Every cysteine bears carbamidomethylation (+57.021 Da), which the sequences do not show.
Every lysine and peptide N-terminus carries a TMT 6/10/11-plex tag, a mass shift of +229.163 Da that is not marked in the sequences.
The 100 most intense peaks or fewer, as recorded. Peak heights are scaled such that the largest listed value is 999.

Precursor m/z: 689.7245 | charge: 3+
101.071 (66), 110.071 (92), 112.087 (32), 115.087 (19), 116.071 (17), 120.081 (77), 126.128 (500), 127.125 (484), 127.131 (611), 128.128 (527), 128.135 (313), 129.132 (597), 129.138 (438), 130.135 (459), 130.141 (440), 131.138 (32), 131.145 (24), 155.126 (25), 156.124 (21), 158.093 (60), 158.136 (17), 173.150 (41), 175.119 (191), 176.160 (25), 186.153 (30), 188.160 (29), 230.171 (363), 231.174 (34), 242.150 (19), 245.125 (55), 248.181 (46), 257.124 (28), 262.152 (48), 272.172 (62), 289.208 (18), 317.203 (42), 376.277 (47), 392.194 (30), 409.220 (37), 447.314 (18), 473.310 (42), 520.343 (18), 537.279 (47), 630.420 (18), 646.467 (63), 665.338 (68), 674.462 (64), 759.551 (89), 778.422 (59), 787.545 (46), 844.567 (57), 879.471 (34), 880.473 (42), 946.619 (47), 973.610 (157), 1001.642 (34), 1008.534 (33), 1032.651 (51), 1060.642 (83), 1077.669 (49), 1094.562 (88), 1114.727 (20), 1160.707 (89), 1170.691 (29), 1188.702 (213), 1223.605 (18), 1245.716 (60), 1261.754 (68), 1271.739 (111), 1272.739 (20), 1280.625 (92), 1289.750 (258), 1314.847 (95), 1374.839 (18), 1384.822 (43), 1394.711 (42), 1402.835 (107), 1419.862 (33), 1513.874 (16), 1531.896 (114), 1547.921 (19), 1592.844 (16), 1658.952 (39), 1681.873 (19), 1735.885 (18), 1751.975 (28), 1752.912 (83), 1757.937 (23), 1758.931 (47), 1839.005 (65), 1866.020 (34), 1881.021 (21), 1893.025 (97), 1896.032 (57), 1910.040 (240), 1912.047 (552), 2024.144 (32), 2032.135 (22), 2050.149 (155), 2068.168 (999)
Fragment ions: 101.071 = immonium Q | 112.087 = immonium R-NH3 | 120.081 = immonium F | 126.128 = tag reporter | 127.125 = tag reporter | 127.131 = tag reporter | 128.128 = tag reporter | 128.135 = tag reporter | 129.132 = tag reporter | 129.138 = tag reporter | 130.135 = tag reporter | 130.141 = tag reporter | 131.138 = tag reporter | 131.145 = tag reporter | 158.093 = y1-NH3 | 175.119 = y1 | 230.171 = whole tag | 231.174 = whole tag M+1 | 245.125 = y2-NH3 | 262.152 = y2 | 289.208 = a1 | 317.203 = b1 | 392.194 = y3-NH3 | 409.220 = y3 | 537.279 = y4 | 646.467 = a2 | 665.338 = y5 | 674.462 = b2 | 759.551 = a3 | 778.422 = y6 | 787.545 = b3 | 844.567 = b4 | 879.471 = y7 | 973.610 = b5 | 1032.651 = a6 | 1060.642 = b6 | 1094.562 = y9 | 1160.707 = a7 | 1170.691 = b7-H2O | 1188.702 = b7 | 1223.605 = y10 | 1261.754 = a8 | 1271.739 = b8-H2O | 1272.739 = b8-H2O M+1 | 1280.625 = y11 | 1289.750 = b8 | 1374.839 = a9 | 1384.822 = b9-H2O | 1402.835 = b9 | 1513.874 = b10-NH3 | 1658.952 = b11
Sequence: SKLGESQTLQQFSR
Match probability: 99%
Not ruled out: none found
Mods: only the fixed ones; Backbone bonds with an ion: 13 of 13; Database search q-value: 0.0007; Species: Homo sapiens; Precursor neutral mass: 2066.152 Da; Order taken from the database: none

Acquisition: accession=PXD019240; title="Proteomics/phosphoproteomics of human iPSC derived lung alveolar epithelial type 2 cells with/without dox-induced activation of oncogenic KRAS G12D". The biological material was derived from Homo sapiens. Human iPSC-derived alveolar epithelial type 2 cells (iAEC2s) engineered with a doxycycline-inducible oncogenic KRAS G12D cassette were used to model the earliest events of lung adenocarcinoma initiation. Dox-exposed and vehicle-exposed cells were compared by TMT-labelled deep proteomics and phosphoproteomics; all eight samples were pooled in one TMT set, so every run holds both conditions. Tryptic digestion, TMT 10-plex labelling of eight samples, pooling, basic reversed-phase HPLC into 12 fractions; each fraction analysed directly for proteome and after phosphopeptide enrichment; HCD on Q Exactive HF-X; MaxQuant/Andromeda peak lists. Recorded for this sample: strain: iPSC line with NKX2-1 GFP and SFTPC tdTomato reporters; material: iPSC-derived alveolar epithelial type 2 cells; genotype: doxycycline-inducible KRAS G12D in AAVS1; extract: whole proteome; tmt mix: doxycycline vs vehicle. Protein digestion was performed with trypsin. Recorded on Q Exactive HF-X. Fragment m/z values are singly charged equivalents where a charge could be assigned, and as recorded otherwise.